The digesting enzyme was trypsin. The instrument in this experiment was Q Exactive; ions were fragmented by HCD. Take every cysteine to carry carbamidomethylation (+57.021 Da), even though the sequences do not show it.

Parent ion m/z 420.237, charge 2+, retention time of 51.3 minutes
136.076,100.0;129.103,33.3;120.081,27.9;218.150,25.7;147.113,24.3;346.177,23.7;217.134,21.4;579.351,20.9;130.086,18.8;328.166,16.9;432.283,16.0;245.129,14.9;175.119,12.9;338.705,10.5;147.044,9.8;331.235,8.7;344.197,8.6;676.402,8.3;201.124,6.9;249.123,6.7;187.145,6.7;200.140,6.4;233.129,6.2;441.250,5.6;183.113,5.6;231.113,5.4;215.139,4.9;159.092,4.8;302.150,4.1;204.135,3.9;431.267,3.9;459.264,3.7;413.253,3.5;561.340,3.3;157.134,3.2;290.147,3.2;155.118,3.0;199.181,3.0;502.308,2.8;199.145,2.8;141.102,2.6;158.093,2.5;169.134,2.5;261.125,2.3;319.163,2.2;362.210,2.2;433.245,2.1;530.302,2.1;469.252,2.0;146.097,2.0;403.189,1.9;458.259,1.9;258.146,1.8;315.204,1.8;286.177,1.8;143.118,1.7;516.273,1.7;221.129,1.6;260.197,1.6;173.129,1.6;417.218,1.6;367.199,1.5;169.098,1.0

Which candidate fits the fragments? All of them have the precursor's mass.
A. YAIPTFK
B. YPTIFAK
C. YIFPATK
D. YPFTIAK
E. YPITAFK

Choice D, YPFTIAK.

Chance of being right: 0.99
Peak labels: 120.081 imm. F | 129.103 y1-H2O+ | 130.086 y1-NH3+ | 136.076 imm. Y | 147.113 y1+ | 187.145 internal TI-CO | 200.140 y2-H2O+ | 201.124 y2-NH3+ | 215.139 internal TI | 217.134 internal PF-CO | 218.150 y2+ | 221.129 internal FT-CO | 231.113 internal FT-H2O | 233.129 a2+ | 245.129 internal PF | 249.123 internal FT | 261.125 b2+ | 286.177 internal TIA | 328.166 internal PFT-H2O | 331.235 y3+ | 338.705 y6++ | 344.197 internal FTI-H2O | 346.177 internal PFT | 362.210 internal FTI | 432.283 y4+ | 433.245 internal FTIA | 459.264 internal PFTI | 530.302 internal PFTIA | 561.340 y5-H2O+ | 579.351 y5+ | 676.402 y6+